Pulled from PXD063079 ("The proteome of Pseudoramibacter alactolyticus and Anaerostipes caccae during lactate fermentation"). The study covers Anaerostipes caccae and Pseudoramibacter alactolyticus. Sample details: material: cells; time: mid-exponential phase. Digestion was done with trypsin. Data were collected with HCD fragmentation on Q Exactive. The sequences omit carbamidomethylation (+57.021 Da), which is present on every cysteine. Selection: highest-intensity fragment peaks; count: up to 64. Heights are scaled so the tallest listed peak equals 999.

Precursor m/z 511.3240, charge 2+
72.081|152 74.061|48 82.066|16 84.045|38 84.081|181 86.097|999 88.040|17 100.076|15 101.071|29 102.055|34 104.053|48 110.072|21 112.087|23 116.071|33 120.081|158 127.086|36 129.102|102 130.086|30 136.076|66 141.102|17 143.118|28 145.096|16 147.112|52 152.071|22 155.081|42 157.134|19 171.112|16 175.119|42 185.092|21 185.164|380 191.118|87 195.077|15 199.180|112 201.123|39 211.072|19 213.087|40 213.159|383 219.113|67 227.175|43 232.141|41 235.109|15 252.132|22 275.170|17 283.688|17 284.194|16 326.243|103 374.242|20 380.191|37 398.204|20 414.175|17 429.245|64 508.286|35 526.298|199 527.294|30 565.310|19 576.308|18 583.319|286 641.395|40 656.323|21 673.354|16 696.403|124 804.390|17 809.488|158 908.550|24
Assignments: L/I immonium = 86.097, b2 = 213.159, a2 = 185.164, y7 = 583.319, y6 = 526.298, K-NH3 immonium = 84.081, y9 = 809.488, V immonium = 72.081, y8 = 696.403, int LL-CO = 199.180, b3 = 326.243, y1-H2O = 129.102, y5 = 429.245, y1 = 147.112, int LL = 227.175, int GP = 155.081, int PPGAG = 380.191, int GP-CO = 127.086, y1-NH3 = 130.086, int LG-CO = 143.118, y10 = 908.550, int GPP = 252.132, y3 = 275.170, int LG = 171.112, int LLG = 284.194
Ranked matches:
  IVLLGPPGAGK	0.99
Calculated monoisotopic mass: 1020.6332 Da; Mass error: +0.3 ppm; Intensity explained: 74%; Bonds covered: 8 of 10; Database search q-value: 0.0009; From protein: Adenylate kinase (adk, E6MHK5); Location: 11-21; Taxon: Pseudoramibacter alactolyticus; Precursor neutral mass: 1020.633 Da